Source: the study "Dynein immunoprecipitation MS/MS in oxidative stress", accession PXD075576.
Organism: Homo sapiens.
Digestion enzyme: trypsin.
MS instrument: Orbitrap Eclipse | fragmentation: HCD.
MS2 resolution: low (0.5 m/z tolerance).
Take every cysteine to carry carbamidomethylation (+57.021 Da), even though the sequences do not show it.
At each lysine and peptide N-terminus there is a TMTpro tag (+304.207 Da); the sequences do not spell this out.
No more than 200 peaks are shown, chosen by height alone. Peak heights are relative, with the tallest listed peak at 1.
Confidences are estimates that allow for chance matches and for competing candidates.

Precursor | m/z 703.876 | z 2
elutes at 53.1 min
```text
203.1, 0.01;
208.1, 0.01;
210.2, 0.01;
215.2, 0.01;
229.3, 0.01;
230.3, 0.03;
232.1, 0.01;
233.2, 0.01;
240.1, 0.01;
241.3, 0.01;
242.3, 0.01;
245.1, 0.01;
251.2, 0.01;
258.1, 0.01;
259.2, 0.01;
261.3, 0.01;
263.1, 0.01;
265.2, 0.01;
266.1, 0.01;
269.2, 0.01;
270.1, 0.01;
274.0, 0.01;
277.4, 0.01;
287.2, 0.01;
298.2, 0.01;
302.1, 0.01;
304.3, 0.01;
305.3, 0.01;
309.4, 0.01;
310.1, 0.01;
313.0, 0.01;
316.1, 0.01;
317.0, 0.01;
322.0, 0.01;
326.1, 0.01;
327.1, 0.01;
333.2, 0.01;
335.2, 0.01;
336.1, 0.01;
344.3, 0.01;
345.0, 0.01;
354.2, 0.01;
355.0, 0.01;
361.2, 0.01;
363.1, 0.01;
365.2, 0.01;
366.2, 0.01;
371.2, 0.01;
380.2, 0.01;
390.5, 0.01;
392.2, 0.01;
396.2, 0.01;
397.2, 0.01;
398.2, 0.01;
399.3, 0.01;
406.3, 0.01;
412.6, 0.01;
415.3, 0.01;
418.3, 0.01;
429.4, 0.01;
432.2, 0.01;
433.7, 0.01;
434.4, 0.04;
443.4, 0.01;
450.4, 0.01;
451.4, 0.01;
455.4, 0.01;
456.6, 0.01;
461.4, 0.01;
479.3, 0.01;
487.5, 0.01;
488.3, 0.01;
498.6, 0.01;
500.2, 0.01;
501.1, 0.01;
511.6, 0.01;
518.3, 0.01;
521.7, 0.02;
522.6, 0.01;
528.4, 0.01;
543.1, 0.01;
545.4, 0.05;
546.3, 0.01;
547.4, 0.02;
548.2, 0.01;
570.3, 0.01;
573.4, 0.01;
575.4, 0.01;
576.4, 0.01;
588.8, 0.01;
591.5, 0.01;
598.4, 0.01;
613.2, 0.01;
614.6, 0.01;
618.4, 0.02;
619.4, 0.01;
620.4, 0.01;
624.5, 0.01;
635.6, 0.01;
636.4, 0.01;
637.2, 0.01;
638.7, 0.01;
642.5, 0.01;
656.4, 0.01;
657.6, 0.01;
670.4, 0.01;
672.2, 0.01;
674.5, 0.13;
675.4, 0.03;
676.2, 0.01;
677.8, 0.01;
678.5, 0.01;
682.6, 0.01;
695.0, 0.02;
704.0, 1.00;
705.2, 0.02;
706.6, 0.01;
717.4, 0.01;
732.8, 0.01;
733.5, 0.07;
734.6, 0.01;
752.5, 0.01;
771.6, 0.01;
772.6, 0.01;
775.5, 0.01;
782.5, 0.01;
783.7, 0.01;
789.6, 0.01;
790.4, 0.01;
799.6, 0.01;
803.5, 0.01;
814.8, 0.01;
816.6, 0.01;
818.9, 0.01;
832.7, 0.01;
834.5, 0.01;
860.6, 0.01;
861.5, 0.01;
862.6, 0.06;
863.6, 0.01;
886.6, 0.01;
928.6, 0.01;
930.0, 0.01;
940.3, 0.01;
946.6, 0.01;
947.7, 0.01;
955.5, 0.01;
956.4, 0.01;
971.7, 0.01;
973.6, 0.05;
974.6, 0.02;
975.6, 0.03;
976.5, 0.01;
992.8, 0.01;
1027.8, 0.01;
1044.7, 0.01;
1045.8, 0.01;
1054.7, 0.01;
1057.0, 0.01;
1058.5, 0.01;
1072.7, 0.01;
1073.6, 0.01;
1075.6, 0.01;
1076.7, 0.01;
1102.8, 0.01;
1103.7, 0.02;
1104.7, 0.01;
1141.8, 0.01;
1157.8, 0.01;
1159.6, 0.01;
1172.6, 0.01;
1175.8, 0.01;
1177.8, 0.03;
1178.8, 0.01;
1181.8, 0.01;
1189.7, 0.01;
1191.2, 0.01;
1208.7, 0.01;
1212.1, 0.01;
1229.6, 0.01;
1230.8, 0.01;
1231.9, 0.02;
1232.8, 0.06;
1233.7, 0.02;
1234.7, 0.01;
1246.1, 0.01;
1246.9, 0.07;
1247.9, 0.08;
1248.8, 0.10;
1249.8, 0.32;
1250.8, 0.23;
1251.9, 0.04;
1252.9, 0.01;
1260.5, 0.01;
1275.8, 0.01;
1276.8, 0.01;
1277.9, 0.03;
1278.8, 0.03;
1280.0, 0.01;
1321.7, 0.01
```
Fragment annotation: y2 +ER = 304.3, y4 +LQ = 545.4, y5 +E = 674.5, y6 +D = 789.6, y7 +A = 860.6, y8 +L = 973.6, b1 +E = 434.4, b2 +L = 547.4, b3 +A = 618.4, b4 +D = 733.5, b5 +E = 862.6, b6 +L = 975.6, b7 +Q = 1103.7, b8 +E = 1232.8, y2-NH3 = 287.2, y3-NH3 = 415.3, y5-H2O = 656.4, a1 = 406.3, precursor-H2O++ = 695.0, y4 isotope = 546.3, b2 isotope = 548.2, b3 isotope = 619.4, y5-H2O isotope = 657.6, y5 isotope = 675.4, b4 isotope = 734.6, y7 isotope = 861.5, b5 isotope = 863.6, y8 isotope = 974.6, b6 isotope = 976.5, b7 isotope = 1104.7, b8 isotope = 1233.7
Ranking: {"ELADELQER": 0.99}
Modified residues: only the fixed ones | Monoisotopic mass: 1405.7374 Da | Intensity explained: 22% | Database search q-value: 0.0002 | Protein: E3 ubiquitin-protein ligase TRIM58 (TRIM58, Q8NG06) | Taxon: Homo sapiens | Neutral mass: 1405.737 Da